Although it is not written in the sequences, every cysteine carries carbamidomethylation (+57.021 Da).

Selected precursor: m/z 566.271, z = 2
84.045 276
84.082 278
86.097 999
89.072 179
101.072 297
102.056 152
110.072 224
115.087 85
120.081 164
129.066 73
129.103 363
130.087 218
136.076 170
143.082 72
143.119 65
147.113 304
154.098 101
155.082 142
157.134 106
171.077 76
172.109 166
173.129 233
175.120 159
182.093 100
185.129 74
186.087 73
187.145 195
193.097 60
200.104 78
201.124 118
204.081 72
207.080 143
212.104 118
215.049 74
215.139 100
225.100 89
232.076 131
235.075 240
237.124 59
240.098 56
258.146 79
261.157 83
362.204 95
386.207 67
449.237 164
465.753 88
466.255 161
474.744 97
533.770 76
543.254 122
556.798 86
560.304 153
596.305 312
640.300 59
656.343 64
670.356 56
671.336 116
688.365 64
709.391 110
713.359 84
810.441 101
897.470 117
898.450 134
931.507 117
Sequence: M[+15.9949]SSTIFSTGGK [almost certain]
Theoretical neutral mass: 1130.5278 Da | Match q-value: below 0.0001
Fragment ions: {"86.097": "imm. L/I", "129.103": "y1-H2O", "596.305": "y6", "147.113": "y1", "84.082": "imm. K-NH3", "235.075": "b2", "130.087": "y1-NH3", "120.081": "imm. F", "449.237": "y5", "207.080": "a2", "897.470": "y9", "709.391": "y7", "810.441": "y8", "362.204": "y4", "261.157": "y3", "171.077": "b2-CH4SO"}
Probably mixed in: QREELGQGLQGVEQK (3+, m/z 566.96): b4 543.254, y5 560.304, b5 656.343, y6 688.365, b6 713.359

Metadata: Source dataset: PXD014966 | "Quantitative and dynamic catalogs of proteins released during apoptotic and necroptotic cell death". In terms of species, the sample is from Homo sapiens. Experimental condition: time: 7 h; method: label-free. Proteins were subjected to digestion with trypsin. Fragmentation technique: HCD.